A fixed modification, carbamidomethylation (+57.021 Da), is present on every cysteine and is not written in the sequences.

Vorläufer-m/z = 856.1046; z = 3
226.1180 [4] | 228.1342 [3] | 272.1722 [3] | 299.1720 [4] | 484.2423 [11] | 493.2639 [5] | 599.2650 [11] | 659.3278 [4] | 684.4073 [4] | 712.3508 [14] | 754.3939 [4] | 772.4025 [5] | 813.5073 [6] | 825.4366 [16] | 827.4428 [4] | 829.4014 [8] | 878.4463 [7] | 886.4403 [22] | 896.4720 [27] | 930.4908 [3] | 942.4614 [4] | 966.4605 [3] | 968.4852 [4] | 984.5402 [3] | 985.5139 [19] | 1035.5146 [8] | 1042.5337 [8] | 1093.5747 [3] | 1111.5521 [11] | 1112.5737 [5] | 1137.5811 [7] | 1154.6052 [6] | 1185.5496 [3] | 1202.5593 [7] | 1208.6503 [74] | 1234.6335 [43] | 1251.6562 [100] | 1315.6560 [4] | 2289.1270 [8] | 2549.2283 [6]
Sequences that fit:
  VALGGTCLNVGCIPSK[Carbamyl]ALLDSSYK - strong
Elemental formula: C110H184N30O36S2 | Theoretical neutral mass: 2565.2931 Da | Precursor error: -0.4 ppm | Bond coverage: 12 of 23 | Source protein: Dihydrolipoyl dehydrogenase (lpdG, Q9I3D1) | Protein positions: 43-66 | Species: Pseudomonas aeruginosa | Neutral mass: 2565.292 Da
Assigned peaks:
mz,ion
228.13,internal LN
299.17,internal ALGG
484.24,y4
599.27,y5
712.35,y6
754.39,b8-H2O
772.40,b8
825.44,y7
886.44,b9
896.47,y8
968.49,b10-NH3
985.51,b10
1042.53,b11
1137.58,y10-NH3
1154.61,y10
1185.55,b12-NH3
1202.56,b12
1234.63,y11-NH3
1251.66,y11
1315.66,b13

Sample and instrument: Taxonomy: Pseudomonas aeruginosa BWHPSA046. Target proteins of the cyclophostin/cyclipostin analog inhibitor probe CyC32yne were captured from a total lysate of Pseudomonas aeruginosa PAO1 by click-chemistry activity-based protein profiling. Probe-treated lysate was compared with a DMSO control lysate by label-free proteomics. The protease used was trypsin. The mass spectrometer was Q Exactive Plus. Peaks come from MaxQuant's processed lists, in which most multiply charged fragments are given as 1+.